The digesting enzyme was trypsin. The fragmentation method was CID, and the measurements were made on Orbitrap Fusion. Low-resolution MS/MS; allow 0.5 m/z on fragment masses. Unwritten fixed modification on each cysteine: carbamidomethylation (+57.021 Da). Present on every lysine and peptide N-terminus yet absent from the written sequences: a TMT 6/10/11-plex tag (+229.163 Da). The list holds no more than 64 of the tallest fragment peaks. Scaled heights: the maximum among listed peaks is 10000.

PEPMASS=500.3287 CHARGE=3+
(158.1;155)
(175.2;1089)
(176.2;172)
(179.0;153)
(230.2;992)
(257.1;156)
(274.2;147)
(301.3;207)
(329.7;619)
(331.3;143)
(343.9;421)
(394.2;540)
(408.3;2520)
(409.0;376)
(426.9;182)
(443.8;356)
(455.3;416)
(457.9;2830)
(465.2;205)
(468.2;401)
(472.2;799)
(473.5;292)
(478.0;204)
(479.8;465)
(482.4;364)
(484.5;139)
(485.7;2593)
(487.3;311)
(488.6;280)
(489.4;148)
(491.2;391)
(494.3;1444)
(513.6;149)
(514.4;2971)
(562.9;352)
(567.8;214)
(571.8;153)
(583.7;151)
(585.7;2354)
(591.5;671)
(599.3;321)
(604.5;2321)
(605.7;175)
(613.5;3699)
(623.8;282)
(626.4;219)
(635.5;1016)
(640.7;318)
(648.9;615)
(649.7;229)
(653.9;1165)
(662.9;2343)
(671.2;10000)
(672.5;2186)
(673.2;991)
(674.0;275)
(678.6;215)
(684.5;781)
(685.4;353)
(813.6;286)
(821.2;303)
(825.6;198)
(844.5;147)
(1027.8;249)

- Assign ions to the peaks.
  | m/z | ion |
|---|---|
| 175.2 | y1 |
| 301.3 | a1 |
| 343.9 | b2++ |
| 408.3 | b3++ |
| 457.9 | b4++ |
| 472.2 | y4 |
| 494.3 | precursor-H2O+++ |
| 514.4 | b5++ |
| 562.9 | b6++ |
| 585.7 | y8++ or y5 |
| 604.5 | b7-H2O++ |
| 613.5 | b7++ |
| 653.9 | b8-H2O++ |
| 662.9 | b8++ |
| 684.5 | y6 |
| 685.4 | y6 13C |
| 813.6 | y7 |
| 1027.8 | b5 |

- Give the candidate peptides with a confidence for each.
  VKEVLPTVR 99%

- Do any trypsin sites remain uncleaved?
  1 missed, following K2.

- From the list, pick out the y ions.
  y1, y4, y6 and y7.

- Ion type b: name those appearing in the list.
  b2, b3, b4, b5, b6, b7 and b8.

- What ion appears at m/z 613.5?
  Peak m/z 613.5 -> b7++: the first 7 residues (VKEVLPT), charge 2+.